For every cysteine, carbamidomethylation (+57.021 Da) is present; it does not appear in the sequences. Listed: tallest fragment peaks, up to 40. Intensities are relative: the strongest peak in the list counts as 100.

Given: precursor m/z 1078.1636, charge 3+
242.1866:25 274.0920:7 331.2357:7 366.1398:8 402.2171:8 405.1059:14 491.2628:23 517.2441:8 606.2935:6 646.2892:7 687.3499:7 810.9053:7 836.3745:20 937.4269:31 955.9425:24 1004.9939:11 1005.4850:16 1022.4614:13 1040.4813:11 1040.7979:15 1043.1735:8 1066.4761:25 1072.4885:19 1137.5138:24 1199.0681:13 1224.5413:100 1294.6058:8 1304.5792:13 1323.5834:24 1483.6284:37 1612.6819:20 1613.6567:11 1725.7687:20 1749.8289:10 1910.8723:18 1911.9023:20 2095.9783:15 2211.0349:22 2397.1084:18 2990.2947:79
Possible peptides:
1. LKCDEW(+3.99)SVNSVGKIECVSAETTEDCIAK	90%
Modifications: oxidation to kynurenine on W6 | Theoretical neutral mass: 3231.4734 Da | Precursor mass error: -1.4 ppm | Share of listed intensity explained: 79% | Bond coverage: 20 of 27 | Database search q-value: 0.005 | Source protein: Serotransferrin (TF, P02787) | Position in protein: 372-399 | Taxon: Homo sapiens
Fragment matches: y3 = 331.24 | y4 = 491.26 | y5 = 606.29 | y8 = 937.43 | y9 = 1066.48 | y10 = 1137.51 | y11 = 1224.54 | y12 = 1323.58 | y13 = 1483.63 | y14 = 1612.68 | y15 = 1725.77 | y17 = 1910.87 | y17 2+ = 955.94 | y18 2+ = 1005.49 | y20 = 2211.03 | b2 = 242.19 | b3 = 402.22 | b4 = 517.24 | b5 = 646.29 | b6 = 836.37 | b8 = 1022.46 | b14 2+ = 810.91 | b15 = 1749.83 | b17 2+ = 1004.99 | b18 = 2095.98 | b21 = 2397.11 | b21 2+ = 1199.07 | y19-NH3 2+ = 1040.48 | b11-H2O = 1304.58 | precursor-NH3 3+ = 1072.49 | int. CDE = 405.11

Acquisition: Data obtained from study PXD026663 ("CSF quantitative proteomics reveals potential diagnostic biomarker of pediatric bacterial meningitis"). The sample was obtained from Homo sapiens. Conditions of this sample: material: cerebrospinal fluid. Digestion was done with trypsin. Instrument used: Q Exactive. The software merged each recognised isotope cluster into one peak at charge 1.